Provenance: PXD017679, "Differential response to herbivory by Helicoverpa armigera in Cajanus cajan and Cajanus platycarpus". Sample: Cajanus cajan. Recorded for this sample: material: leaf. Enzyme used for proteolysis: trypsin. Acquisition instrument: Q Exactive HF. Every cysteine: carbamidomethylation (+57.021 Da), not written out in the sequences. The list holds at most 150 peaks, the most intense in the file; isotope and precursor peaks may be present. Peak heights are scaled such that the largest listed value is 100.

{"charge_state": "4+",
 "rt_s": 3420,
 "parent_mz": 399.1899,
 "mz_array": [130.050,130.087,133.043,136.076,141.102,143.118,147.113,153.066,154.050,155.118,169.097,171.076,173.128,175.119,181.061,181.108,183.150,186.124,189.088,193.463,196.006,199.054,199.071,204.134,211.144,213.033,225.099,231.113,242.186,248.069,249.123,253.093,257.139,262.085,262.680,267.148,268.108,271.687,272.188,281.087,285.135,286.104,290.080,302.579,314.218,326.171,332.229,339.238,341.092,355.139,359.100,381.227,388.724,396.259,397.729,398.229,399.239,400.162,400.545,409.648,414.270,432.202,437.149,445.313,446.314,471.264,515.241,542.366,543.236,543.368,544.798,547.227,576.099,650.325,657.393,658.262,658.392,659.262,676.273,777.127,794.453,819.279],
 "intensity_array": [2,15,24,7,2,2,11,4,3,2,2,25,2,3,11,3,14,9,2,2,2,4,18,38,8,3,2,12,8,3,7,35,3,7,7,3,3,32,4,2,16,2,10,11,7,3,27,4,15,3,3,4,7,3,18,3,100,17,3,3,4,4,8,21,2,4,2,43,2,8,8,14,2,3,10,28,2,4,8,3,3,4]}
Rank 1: ESCEFFHDPLKGK
Assignment confidence: very strong
Theoretical neutral mass: 1592.7293 Da | Matched intensity: 44% | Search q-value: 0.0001 | From protein: Single-stranded DNA-binding protein WHY1, chloroplastic (KK1_031914, A0A151RVD1) | Location: 162-174 | Precursor neutral mass: 1592.730 Da
Matched peaks:
147.113  y1
204.134  y2
332.229  y3
445.313  y4
542.366  y5
271.687  y5++
657.393  y6
794.453  y7
471.264  y8++
544.798  y9++
130.087  y1-NH3
186.124  y2-H2O
314.218  y3-H2O
388.724  y7-H2O++
199.071  b2-H2O
359.100  b3-H2O
189.088  a2
326.171  internal DPL
339.238  internal PLK
396.259  internal PLKG
400.162  internal FHD
432.202  internal FFH
437.149  internal CEF
547.227  internal FFHD
133.043  C(cam) immonium
272.188  y5++ iso1
446.314  y4 iso1
543.368  y5 iso1
658.392  y6 iso1